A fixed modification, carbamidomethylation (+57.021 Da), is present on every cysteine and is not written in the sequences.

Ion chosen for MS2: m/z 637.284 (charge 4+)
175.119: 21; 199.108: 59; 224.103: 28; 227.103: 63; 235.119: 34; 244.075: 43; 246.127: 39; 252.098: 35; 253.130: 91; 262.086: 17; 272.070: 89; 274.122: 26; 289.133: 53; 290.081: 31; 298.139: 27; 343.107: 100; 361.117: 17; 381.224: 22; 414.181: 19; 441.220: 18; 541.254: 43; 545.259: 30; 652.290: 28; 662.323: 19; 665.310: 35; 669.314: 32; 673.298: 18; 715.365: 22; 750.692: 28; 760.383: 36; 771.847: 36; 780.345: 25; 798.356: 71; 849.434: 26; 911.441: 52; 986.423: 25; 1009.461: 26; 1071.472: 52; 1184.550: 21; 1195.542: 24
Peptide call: ECAVTEKGEPTCLCIEQCKPH
How sure: confident
Alternatives: none
Share of listed intensity explained: 69%
Protein match: Follistatin-related protein 1 (FSTL1, Q12841)
Taxon: Homo sapiens
Precursor neutral mass: 2545.107 Da
Residues whose order the peaks leave open: E1-C2, V4-E9, P10-C12, P20-H21
Annotated peaks:
* 253.130 = y2
* 381.224 = y3
* 541.254 = y4
* 669.314 = y5
* 798.356 = y6
* 911.441 = y7
* 1071.472 = y8
* 1184.550 = y9
* 771.847 = y12^2
* 290.081 = b2
* 361.117 = b3
* 235.119 = y2-18
* 652.290 = y5-17
* 780.345 = y6-18
* 272.070 = b2-18
* 343.107 = b3-18
* 986.423 = b9-18
* 262.086 = a2
* 199.108 = internal-PT
* 227.103 = internal-EP
* 246.127 = internal-CL-28
* 274.122 = internal-CL
* 289.133 = internal-CK

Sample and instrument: Sample: Homo sapiens. The sample: strain: primary adipose-derived stem cells; medium: StemPro E8 serum- and albumin-free medium; time: 24 h preconditioning; method: nanoUPLC C18 reversed phase, Q Exactive Plus, positive mode, label-free. Fragmentation method: HCD.